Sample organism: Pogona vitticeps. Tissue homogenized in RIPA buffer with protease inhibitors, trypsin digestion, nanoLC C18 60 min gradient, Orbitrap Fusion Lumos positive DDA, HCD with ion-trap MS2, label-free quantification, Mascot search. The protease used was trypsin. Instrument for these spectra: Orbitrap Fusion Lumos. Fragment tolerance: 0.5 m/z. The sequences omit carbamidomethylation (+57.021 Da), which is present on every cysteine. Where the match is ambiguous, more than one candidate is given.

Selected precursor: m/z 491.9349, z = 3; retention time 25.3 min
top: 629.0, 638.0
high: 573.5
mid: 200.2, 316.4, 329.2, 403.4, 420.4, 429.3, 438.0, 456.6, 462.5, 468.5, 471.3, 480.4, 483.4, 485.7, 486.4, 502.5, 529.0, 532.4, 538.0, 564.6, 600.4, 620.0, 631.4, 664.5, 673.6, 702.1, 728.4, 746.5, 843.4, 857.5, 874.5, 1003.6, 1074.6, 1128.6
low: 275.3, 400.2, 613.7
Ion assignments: 275.3 -> y2 | 316.4 -> y5^2 | 329.2 -> y3-NH3 | 420.4 -> y7-H2O^2 | 429.3 -> y7^2 | 564.6 -> b10^2 | 600.4 -> b11^2 | 631.4 -> y5 | 664.5 -> b12^2 | 843.4 -> b8 | 857.5 -> y7 | 1128.6 -> b10
First choice: GSVEEDILERAKK
Probability: 65%
Other possibilities: ELERLSEAAEKAK (15%); other (20%)
Neutral mass: 1472.783 Da